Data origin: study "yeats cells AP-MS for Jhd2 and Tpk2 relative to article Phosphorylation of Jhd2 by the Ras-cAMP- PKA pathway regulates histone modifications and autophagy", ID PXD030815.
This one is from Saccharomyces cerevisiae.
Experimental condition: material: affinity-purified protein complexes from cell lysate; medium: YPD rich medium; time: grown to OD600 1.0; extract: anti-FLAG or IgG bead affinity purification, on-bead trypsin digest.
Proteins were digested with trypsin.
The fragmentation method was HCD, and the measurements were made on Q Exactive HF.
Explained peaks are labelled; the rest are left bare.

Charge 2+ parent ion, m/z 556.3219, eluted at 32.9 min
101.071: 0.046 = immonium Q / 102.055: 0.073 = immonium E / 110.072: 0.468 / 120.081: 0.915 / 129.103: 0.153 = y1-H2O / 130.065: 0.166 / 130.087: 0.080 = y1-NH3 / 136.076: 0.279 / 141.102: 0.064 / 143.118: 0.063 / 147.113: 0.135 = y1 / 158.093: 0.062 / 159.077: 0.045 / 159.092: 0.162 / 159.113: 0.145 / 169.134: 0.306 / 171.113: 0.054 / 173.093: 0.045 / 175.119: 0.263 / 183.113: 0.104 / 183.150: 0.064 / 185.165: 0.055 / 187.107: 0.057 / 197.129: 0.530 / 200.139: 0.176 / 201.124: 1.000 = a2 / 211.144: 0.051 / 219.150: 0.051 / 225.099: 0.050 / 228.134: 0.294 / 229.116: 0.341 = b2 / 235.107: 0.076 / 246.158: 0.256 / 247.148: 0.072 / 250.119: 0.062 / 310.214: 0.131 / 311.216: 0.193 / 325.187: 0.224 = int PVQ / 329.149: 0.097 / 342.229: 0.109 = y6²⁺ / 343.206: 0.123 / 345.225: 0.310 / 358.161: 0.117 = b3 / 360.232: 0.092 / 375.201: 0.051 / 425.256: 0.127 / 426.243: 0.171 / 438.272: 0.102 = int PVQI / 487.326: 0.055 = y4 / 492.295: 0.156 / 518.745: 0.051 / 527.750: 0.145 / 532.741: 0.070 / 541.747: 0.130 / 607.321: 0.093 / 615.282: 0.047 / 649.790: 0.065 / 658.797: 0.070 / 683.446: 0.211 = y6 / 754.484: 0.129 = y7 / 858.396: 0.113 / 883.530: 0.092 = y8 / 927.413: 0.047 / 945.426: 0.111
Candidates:
1. DLEAPVQIVK: 0.99
Mods: none | Theoretical neutral mass: 1110.6285 Da | Share of listed intensity explained: 28% | Organism: Saccharomyces cerevisiae | Neutral mass: 1110.629 Da | Cleavage: one end was not made by the enzyme | Order not shown by the fragments: D1-L2, P5-V6, Q7-V9